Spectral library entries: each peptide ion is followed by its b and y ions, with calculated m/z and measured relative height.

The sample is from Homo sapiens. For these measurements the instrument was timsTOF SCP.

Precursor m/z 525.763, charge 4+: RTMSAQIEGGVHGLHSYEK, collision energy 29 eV
274.136 -> 54 <b5 2+>
276.155 -> 44 <y2>
332.158 -> 56 <y5 2+>
389.197 -> 44 <b3>
394.708 -> 33 <b7 2+>
439.219 -> 54 <y3>
459.229 -> 32 <b8 2+>
476.229 -> 42 <b4>
485.741 -> 51 <y8 2+>
516.251 -> 43 <b10 2+>
526.251 -> 36 <y4>
547.266 -> 100 <b5>
592.296 -> 77 <y11 2+>
634.314 -> 21 <b12 2+>
656.818 -> 63 <y12 2+>
663.310 -> 34 <y5>
675.324 -> 34 <b6>
713.360 -> 67 <y13 2+>
776.394 -> 30 <y6>
788.408 -> 11 <b7>
833.415 -> 27 <y7>
970.474 -> 4 <y8>

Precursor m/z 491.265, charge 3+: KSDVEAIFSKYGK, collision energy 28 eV
367.198 -> 46 <y3>
430.230 -> 36 <b4>
495.293 -> 52 <y4>
559.272 -> 100 <b5>
582.325 -> 42 <y5>
630.309 -> 30 <b6>
729.393 -> 47 <y6>
743.393 -> 37 <b7>
842.477 -> 37 <y7>

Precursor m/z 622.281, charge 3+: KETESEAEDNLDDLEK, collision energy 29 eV
276.155 -> 48 <y2>
352.659 -> 49 <b6 2+>
359.193 -> 37 <b3>
389.239 -> 26 <y3>
452.698 -> 46 <b8 2+>
488.235 -> 33 <b4>
504.266 -> 100 <y4>
567.233 -> 38 <b10 2+>
575.267 -> 27 <b5>
581.267 -> 41 <y10 2+>
619.293 -> 68 <y5>
704.310 -> 52 <b6>
732.377 -> 93 <y6>
738.802 -> 26 <b13 2+>
775.347 -> 43 <b7>
846.420 -> 26 <y7>
904.389 -> 20 <b8>
961.447 -> 82 <y8>
1019.416 -> 58 <b9>
1090.490 -> 11 <y9>
1133.459 -> 25 <b10>
1161.527 -> 24 <y10>

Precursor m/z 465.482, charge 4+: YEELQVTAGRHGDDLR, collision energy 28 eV
288.203 -> 79 <y2>
422.156 -> 40 <b3>
498.752 -> 64 <y9 2+>
549.276 -> 52 <y10 2+>
575.278 -> 100 <y5>

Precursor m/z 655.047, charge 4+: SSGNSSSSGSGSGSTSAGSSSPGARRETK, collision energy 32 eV
588.310 -> 87 <y11 2+>
616.821 -> 70 <y12 2+>
695.855 -> 82 <y14 2+>
746.379 -> 84 <y15 2+>
789.895 -> 100 <y16 2+>
818.406 -> 86 <y17 2+>
962.459 -> 46 <y21 2+>
1005.975 -> 61 <y22 2+>

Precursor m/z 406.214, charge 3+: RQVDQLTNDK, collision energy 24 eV
262.140 -> 51 <y2>
285.167 -> 61 <b2>
376.183 -> 75 <y3>
384.235 -> 56 <b3>
477.230 -> 91 <y4>
499.262 -> 100 <b4>
590.314 -> 87 <y5>
627.321 -> 61 <b5>
718.373 -> 49 <y6>
740.405 -> 48 <b6>
833.400 -> 36 <y7>

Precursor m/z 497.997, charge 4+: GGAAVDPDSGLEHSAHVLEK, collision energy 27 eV
257.124 -> 41 <b4>
276.155 -> 46 <y2>
348.706 -> 77 <y6 2+>
356.193 -> 36 <b5>
389.239 -> 28 <y3>
392.222 -> 43 <y7 2+>
460.751 -> 100 <y8 2+>
471.220 -> 42 <b6>
488.308 -> 36 <y4>
525.272 -> 61 <y9 2+>
610.325 -> 94 <y11 2+>
625.367 -> 43 <y5>
653.841 -> 53 <y12 2+>
682.807 -> 59 <b15 2+>
683.299 -> 26 <b8>
696.404 -> 41 <y6>
711.355 -> 56 <y13 2+>
759.881 -> 96 <y14 2+>
783.436 -> 19 <y7>
817.394 -> 24 <y15 2+>
866.929 -> 54 <y16 2+>
920.495 -> 39 <y8>
1049.537 -> 44 <y9>

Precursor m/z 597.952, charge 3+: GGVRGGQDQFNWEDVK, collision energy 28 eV
246.181 -> 50 <y2>
361.208 -> 37 <y3>
364.178 -> 63 <b8 2+>
370.220 -> 63 <b4>
427.241 -> 23 <b5>
428.207 -> 54 <b9 2+>
469.224 -> 56 <y7 2+>
484.263 -> 58 <b6>
490.251 -> 44 <y4>
501.741 -> 40 <b10 2+>
612.321 -> 43 <b7>
651.802 -> 51 <b12 2+>
676.330 -> 33 <y5>
727.348 -> 41 <b8>
790.373 -> 100 <y6>
839.403 -> 49 <y14 2+>
855.407 -> 33 <b9>
937.441 -> 24 <y7>
1116.518 -> 15 <b11>